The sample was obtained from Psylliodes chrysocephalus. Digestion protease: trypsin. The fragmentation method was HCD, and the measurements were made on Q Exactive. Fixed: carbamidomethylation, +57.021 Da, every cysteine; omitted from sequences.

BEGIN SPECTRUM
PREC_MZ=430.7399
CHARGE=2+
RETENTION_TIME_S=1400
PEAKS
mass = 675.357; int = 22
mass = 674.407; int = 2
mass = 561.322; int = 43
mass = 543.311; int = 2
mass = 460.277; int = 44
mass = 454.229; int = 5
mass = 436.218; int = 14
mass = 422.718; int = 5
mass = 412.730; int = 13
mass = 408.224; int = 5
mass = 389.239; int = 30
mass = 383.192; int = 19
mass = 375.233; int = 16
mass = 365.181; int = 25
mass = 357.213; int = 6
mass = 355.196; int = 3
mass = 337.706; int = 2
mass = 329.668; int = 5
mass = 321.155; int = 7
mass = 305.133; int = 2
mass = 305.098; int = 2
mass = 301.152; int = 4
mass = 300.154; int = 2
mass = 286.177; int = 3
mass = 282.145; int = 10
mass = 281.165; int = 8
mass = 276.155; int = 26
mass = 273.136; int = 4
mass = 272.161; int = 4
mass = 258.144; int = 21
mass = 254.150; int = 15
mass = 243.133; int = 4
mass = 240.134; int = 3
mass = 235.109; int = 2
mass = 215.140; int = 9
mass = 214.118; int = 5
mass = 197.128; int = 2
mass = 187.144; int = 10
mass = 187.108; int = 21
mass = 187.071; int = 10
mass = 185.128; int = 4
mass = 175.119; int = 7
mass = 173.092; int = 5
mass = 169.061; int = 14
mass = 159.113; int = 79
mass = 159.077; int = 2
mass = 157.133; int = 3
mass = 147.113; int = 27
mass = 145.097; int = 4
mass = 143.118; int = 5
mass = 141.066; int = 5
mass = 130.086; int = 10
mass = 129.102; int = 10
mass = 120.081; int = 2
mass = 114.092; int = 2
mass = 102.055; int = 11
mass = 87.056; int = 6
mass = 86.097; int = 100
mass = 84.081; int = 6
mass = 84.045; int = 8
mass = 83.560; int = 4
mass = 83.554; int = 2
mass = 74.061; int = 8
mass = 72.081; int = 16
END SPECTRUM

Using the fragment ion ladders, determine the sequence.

From precursor m/z 430.7399 and charge 2+, the neutral mass comes to 859.465 Da.

y ladder from the C-terminus, baseline water + proton = 19.018:
y1 147.113: +128.095 = K
y2 276.155: +129.042 = E
y3 389.239: +113.084 = L/I
y4 460.277: +71.038 = A
y5 561.322: +101.045 = T
y6 674.407: +113.085 = L/I
Gap between the last y ion and the whole peptide (MH+): 186.07 = a gap consistent with W, or A + D, or E + G

b ladder, starting at 1.007 for a proton, read from the N-terminus:
b ion 187.071: +186.064 = a gap consistent with W, or A + D, or E + G
b ion 300.154: +113.083 = L/I

These singly charged ions give only part of the sequence: [186.064]LTALEK. Each L may be isoleucine.

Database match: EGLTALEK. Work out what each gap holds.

186.064 = EG (calculated 186.064)
The whole peptide comes to 859.465 Da, against 859.465 measured.

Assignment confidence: 99%
Peak assignments: imm(T) 74.061, imm(E-H2O) 84.045, imm(K-NH3) 84.081, imm(L/I) 86.097, a1 102.055, y1-H2O 129.102, y1-NH3 130.086, int. TA-CO 145.097, y1 147.113, int. AL-CO 157.133, a2 159.077, b2-H2O 169.061, int. TA 173.092, int. AL 185.128, b2 187.071, int. LT-CO 187.144, int. LT-H2O 197.128, int. LT 215.140, int. LE 243.133, y2-H2O 258.144, a3 272.161, y2 276.155, y5^2+ 281.165, b3-H2O 282.145, int. LTA 286.177, b3 300.154, y6^2+ 337.706, y7-H2O^2+ 357.213, b4-H2O 383.192, y3 389.239, b5-H2O 454.229, y4 460.277, y5-H2O 543.311, y5 561.322, y6 674.407